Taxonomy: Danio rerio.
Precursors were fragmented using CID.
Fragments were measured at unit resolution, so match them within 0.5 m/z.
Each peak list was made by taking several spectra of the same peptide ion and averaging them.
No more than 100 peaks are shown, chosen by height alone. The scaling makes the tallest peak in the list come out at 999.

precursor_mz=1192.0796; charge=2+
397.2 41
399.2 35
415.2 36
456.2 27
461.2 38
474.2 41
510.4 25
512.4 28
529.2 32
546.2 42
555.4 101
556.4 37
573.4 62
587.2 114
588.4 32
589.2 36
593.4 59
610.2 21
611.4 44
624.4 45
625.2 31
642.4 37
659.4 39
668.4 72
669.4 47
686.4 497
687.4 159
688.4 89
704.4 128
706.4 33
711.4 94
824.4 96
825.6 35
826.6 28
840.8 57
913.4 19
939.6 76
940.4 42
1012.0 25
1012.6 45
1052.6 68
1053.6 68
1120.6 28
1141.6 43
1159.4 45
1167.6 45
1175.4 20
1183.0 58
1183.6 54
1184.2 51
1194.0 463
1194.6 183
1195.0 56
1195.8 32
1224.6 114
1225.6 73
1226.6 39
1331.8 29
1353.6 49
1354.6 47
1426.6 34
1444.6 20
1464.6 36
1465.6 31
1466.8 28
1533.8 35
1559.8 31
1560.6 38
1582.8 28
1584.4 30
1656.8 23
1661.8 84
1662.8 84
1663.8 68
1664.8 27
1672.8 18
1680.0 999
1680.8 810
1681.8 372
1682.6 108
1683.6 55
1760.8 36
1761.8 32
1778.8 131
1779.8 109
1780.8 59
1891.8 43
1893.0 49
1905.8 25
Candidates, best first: {"MGTAMLVPTQEGDLDLSYSNLK": "99%"}
Modified residues: none
Intensity explained: 57%
Residues the ladder does not order: M1-A4, M5-L6, T9-Q10, S19-K22
Identified fragments:
y4	461.2
b5-H2O	474.2
b6-H2O	587.2
y5	624.4
b7-H2O	686.4
b7-H2O 13C	687.4
b7	704.4
y6	711.4
y7	824.4
y7 13C	825.6
y8	939.6
y8 13C	940.4
y18++	1012.0
b10-H2O	1012.6
y9	1052.6
b11-H2O	1141.6
b11	1159.4
y10	1167.6
y11	1224.6
y11 13C	1225.6
b13	1331.8
y12	1353.6
y12 13C	1354.6
b14-H2O	1426.6
b14	1444.6
b15	1559.8
y14	1582.8
y15-H2O	1661.8
y15-H2O 13C	1662.8
b16	1672.8
y15	1680.0
y15 13C	1680.8
y16	1778.8
y16 13C	1779.8
b18-NH3	1905.8